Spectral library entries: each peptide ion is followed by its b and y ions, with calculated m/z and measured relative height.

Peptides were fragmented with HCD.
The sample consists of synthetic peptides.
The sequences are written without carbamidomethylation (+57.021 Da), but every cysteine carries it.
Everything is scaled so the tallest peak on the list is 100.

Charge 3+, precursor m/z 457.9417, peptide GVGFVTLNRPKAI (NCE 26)
132.1019(2%) y1
157.0972(25%) b2
203.1390(3%) y2
214.1186(6%) b3
361.1870(2%) b4
406.2610(2%) y7++
428.2867(3%) y4
456.7849(18%) y8++
506.3191(29%) y9++
579.8533(8%) y10++
584.3879(2%) y5
608.3641(100%) y11++
698.4308(8%) y6
788.4301(2%) b8
811.5148(6%) y7
912.5625(12%) y8
1011.6309(3%) y9

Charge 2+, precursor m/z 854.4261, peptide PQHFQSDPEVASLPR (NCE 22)
226.1186(8%) b2
272.1717(12%) y2
363.1775(15%) b3
385.2558(2%) y3
472.2878(2%) y4
510.2459(14%) b4
543.3250(11%) y5
638.3045(14%) b5
642.3933(2%) y6
725.3365(7%) b6
741.8704(100%) y13++
805.8997(6%) y14++
840.3635(59%) b7
868.4887(75%) y8
983.5156(10%) y9
1070.5476(15%) y10
1165.5272(8%) b10
1198.6062(14%) y11
1236.5643(3%) b11
1345.6747(16%) y12
1436.6804(5%) b13

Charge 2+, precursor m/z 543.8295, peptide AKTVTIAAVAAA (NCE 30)
161.0921(83%) y2
200.1394(9%) b2
232.1292(28%) y3
301.1870(5%) b3
331.1976(4%) y4
343.2158(11%) b7++
378.7343(35%) b8++
400.2554(7%) b4
428.2686(37%) b9++
463.7871(14%) b10++
501.3031(7%) b5
614.3872(13%) b6
685.4243(22%) b7
756.4614(100%) b8
855.5298(81%) b9
926.5670(62%) b10

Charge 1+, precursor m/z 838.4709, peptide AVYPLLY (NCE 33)
171.1128(15%) b2
182.0812(5%) y1
295.1652(70%) y2
334.1761(21%) b3
408.2493(6%) y3
431.2289(32%) b4
505.3021(100%) y4
544.3130(13%) b5
657.3970(9%) b6
668.3654(30%) y5

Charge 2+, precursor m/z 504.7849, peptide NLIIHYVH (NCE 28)
156.0768(53%) y1
228.1343(100%) b2
255.1452(11%) y2
278.1373(6%) y4++
334.6794(10%) y5++
341.2183(61%) b3
391.2214(42%) y6++
418.2085(30%) y3
447.7634(26%) y7++
454.3024(7%) b4
555.2674(58%) y4
591.3613(8%) b5
668.3515(100%) y5
754.4246(9%) b6
781.4355(89%) y6
853.4930(17%) b7
894.5196(3%) y7

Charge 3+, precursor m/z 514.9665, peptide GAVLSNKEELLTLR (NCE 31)
129.0659(14%) b2
175.1190(15%) y1
228.1343(54%) b3
251.6710(3%) y4++
288.2030(14%) y2
341.2183(5%) b4
389.2507(50%) y3
428.2504(2%) b5
464.7404(1%) b9++
501.3031(19%) y8++
502.3347(51%) y4
558.3246(19%) y9++
601.8406(100%) y10++
615.4188(26%) y5
658.3826(100%) y11++
707.9169(22%) y12++
744.4614(25%) y6
799.4308(4%) b8
873.5040(30%) y7
928.4734(13%) b9
1001.5990(6%) y8
1041.5575(4%) b10
1115.6418(2%) y9
1202.6740(2%) y10